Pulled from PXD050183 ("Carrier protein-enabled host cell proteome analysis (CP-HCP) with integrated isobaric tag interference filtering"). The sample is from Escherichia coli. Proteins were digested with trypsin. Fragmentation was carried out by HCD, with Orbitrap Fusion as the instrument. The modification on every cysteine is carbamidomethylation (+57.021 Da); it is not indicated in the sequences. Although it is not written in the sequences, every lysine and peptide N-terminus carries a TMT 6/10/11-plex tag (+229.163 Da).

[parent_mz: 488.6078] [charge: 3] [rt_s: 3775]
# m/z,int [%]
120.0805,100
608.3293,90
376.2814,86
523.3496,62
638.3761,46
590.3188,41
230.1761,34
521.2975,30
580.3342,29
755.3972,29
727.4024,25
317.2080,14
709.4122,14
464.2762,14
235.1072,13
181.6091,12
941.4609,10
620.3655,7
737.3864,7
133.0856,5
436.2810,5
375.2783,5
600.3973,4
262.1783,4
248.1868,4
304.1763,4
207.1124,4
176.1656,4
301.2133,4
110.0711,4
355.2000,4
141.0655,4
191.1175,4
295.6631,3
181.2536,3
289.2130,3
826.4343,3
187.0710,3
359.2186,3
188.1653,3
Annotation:
120.0805  Imm-F
187.0710  int(AD)
262.1783  y2^2+
289.2130  a1
317.2080  b1
376.2814  y1
436.2810  a2
464.2762  b2
521.2975  b3
523.3496  y2
580.3342  a4
590.3188  b4-H2O
608.3293  b4
620.3655  y3-H2O
638.3761  y3
709.4122  y4
727.4024  a5
737.3864  b5-H2O
755.3972  b5
826.4343  b6
941.4609  b7
Interpretation: SFGSFADFK
Confidence: 99%
Modified residues: only the fixed ones
Chemical formula: C64[13C]8H104N12[15N]2O18
Precursor error: +10.5 ppm
Intensity explained: 84%
Bond coverage: 8 of 8
Source protein: Superoxide dismutase [Fe] (sodB, P0AGD5)
Measured neutral mass: 1462.802 Da
Order not shown by the fragments: none